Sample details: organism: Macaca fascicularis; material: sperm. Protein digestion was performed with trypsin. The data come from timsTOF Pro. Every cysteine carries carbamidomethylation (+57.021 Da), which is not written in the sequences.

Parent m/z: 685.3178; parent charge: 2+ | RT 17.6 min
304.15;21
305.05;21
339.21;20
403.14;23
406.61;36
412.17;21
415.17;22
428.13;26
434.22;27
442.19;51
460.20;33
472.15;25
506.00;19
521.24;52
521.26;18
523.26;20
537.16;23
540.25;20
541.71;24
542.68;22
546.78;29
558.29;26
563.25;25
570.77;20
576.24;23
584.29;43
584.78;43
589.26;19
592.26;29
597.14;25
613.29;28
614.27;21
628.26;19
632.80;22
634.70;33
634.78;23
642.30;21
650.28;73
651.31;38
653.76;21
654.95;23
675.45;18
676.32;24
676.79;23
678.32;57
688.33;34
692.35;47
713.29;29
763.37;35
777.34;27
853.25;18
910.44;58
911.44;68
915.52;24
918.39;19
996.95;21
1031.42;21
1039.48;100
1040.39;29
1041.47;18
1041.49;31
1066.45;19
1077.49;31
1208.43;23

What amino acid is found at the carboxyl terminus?
Arginine (R).

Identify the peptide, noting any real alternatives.
SDKEFLESMQR
Posterior probability: 99%

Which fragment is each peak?
434.22 is y3 | 442.19 is b4-H2O | 460.20 is b4 | 521.24 is y4 | 584.29 is y9^2+ | 589.26 is b5-H2O | 632.80 is y10-H2O^2+ | 650.28 is y5 | 676.32 is p-H2O^2+ | 763.37 is y6 | 910.44 is y7 | 1039.48 is y8

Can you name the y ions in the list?
y3, y4, y5, y6, y7, y8 and y9.

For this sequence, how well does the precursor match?
A theoretical m/z of 685.3245 puts the error at -9.7 ppm.